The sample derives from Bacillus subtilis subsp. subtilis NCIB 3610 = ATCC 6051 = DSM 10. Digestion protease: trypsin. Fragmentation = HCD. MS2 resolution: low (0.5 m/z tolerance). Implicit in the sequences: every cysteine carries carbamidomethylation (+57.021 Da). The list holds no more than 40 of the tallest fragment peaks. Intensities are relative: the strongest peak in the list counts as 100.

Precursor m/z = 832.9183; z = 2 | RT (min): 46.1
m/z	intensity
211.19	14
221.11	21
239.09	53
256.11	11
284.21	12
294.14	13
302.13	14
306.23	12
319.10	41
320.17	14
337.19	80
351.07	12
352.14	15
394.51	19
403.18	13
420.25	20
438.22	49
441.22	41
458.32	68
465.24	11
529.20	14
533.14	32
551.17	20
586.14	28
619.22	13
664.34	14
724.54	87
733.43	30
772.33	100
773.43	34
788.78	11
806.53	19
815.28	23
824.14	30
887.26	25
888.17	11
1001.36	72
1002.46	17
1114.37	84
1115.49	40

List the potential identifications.
AQHTLLNDWGAPWR 0.99

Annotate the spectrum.
319.10 (b3-H2O) | 337.19 (b3) | 420.25 (b4-H2O) | 438.22 (b4) | 458.32 (y3) | 529.20 (y4) | 533.14 (b5-H2O) | 551.17 (b5) | 586.14 (y5) | 664.34 (b6) | 733.43 (y12++) | 772.33 (y6) | 773.43 (y6 iso1) | 824.14 (prec-H2O++) | 887.26 (y7) | 888.17 (y7 iso1) | 1001.36 (y8) | 1002.46 (y8 iso1) | 1114.37 (y9) | 1115.49 (y9 iso1)